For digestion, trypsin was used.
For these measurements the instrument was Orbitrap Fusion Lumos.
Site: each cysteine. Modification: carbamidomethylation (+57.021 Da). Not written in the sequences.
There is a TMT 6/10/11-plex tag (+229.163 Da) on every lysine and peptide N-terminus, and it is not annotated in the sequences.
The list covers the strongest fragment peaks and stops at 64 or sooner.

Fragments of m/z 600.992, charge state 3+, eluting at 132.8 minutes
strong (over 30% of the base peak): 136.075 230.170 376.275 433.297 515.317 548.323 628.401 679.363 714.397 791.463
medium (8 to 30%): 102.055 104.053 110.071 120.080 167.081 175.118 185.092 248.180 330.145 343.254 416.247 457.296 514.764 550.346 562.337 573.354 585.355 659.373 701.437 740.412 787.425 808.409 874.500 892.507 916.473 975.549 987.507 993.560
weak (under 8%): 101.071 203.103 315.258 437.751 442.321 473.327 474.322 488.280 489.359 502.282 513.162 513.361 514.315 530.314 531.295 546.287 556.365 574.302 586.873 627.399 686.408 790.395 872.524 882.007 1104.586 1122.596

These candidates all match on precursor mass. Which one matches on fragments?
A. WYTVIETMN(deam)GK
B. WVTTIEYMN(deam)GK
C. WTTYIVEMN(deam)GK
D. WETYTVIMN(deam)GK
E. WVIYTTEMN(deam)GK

E - WVIYTTEMN(deam)GK. Series b and y, matched ions: 7 for A, 7 for B, 8 for C, 6 for D and 12 for E.

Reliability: 99%
Assigned peaks:
102.055 imm E
104.053 imm M
136.075 imm Y
185.092 internal TT-H2O
203.103 internal TT
230.170 whole tag
376.275 y(1)+
416.247 b(1)+
433.297 y(2)+
515.317 b(2)+
530.314 y(3)-H2O+
531.295 y(3)-NH3+
548.323 y(3)+
628.401 b(3)+
679.363 y(4)+
790.395 y(5)-H2O+
791.463 b(4)+
808.409 y(5)+
874.500 b(5)-H2O+
892.507 b(5)+
975.549 b(6)-H2O+
993.560 b(6)+
1104.586 b(7)-H2O+
1122.596 b(7)+